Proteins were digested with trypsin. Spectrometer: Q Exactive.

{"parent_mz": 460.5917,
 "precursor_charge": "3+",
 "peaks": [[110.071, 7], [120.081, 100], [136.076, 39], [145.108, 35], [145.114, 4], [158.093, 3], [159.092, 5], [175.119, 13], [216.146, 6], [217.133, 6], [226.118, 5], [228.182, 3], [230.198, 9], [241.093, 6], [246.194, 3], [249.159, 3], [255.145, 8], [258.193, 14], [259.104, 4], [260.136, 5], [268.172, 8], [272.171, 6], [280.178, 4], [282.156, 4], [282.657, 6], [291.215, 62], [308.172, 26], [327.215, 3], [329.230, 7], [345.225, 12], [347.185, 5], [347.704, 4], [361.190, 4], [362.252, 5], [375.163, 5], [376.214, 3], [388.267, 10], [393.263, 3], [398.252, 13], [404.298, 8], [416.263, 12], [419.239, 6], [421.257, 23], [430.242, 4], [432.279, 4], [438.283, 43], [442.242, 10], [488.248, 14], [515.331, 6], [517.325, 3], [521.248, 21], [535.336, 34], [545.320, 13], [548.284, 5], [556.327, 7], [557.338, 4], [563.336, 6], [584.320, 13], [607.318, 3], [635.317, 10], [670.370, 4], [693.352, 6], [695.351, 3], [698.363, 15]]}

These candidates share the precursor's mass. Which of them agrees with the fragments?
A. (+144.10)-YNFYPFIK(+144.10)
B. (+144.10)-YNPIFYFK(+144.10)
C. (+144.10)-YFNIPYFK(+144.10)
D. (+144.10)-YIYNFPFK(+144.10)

It is D, (+144.10)-YIYNFPFK(+144.10).

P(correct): 0.99
Assigned peaks: imm. F at 120.081, imm. Y at 136.076, cleaved tag at 145.108, y3^2 at 268.172, a1 at 280.178, y1 at 291.215, b1 at 308.172, a2 at 393.263, b2 at 421.257, y2 at 438.283, y3-18 at 517.325, y3 at 535.336, a3 at 556.327, b3 at 584.320, a4 at 670.370, b4 at 698.363